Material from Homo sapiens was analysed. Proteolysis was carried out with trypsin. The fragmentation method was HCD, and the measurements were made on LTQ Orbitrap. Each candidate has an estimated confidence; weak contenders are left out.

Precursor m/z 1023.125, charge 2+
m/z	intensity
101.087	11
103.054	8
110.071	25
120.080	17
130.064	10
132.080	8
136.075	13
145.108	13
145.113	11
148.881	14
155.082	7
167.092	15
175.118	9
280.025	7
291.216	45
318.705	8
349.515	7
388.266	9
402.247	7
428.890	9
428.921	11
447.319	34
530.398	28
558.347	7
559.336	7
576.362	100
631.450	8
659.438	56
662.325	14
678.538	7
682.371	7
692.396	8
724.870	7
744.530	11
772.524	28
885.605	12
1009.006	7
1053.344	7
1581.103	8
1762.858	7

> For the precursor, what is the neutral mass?
2044.235 Da [(m/z − 1.00728) × 2].

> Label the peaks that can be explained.
291.216: y1 +K[iTRAQ4plex]
447.319: y2 +R
576.362: y3 +E
530.398: b2 +[iTRAQ4plex]-LK[iTRAQ4plex]
659.438: b3 +E
772.524: b4 +I
885.605: b5 +L
558.347: y3-H2O
559.336: y3-NH3
631.450: a3
744.530: a4
402.247: int(K[iTRAQ4plex]E)

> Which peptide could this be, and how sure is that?
[iTRAQ4plex]-LK[iTRAQ4plex]EILLQVEDERK[iTRAQ4plex]
Est. probability: 99%

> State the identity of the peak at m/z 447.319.
m/z 447.319 represents y2, namely the last 2 residues (RK), charge 1+.

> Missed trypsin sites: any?
Yes, 2: after K2 and R12.